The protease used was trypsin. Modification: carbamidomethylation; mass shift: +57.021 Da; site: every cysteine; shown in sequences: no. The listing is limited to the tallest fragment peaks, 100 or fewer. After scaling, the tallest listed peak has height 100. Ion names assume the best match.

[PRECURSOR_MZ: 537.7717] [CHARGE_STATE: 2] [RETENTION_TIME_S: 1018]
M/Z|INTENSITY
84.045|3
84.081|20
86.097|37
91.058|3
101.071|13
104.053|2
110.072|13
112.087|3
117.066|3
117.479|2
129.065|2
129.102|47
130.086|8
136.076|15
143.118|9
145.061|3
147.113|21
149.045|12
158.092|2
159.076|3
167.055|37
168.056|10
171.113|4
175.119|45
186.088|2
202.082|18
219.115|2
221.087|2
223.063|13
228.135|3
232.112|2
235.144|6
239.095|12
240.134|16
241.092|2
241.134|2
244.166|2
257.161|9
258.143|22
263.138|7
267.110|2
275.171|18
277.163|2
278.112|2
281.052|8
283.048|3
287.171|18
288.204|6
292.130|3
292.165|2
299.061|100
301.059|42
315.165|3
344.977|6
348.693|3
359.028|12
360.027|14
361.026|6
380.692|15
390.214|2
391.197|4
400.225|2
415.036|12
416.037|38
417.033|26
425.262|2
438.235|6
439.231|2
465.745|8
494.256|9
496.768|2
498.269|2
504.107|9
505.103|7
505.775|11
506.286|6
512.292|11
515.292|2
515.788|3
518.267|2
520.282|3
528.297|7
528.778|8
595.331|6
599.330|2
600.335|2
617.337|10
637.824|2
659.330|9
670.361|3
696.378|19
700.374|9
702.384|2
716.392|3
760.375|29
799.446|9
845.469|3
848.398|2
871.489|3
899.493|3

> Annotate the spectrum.
y1 (175.119), y2 (288.204), y3 (425.262), y4 (512.292), y5 (659.330), y6 (760.375), y6^2 (380.692), y8^2 (465.745), y9^2 (494.256), b2 (145.061), b3 (202.082), b4 (315.165), y1-NH3 (158.092), y5-CH4SO (595.331), y6-CH4SO (696.378), y6-CH4SO^2 (348.693), a2 (117.066), a4 (287.171), parent-CH4SO^2 (505.775), int(GGI) (228.135), imm(L/I) (86.097), imm(M) (104.053), imm(H) (110.072), imm(R-NH3) (112.087)

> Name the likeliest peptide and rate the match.
1. SGGITM(ox)SHLR (prob. 0.99)

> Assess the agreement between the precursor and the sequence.
Calculated m/z: 537.7717; error: +0.1 ppm.

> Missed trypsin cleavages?
No, none.

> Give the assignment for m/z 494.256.
The signal at m/z 494.256 is annotated y9^2: the last 9 residues (GGITMSHLR), charge 2+.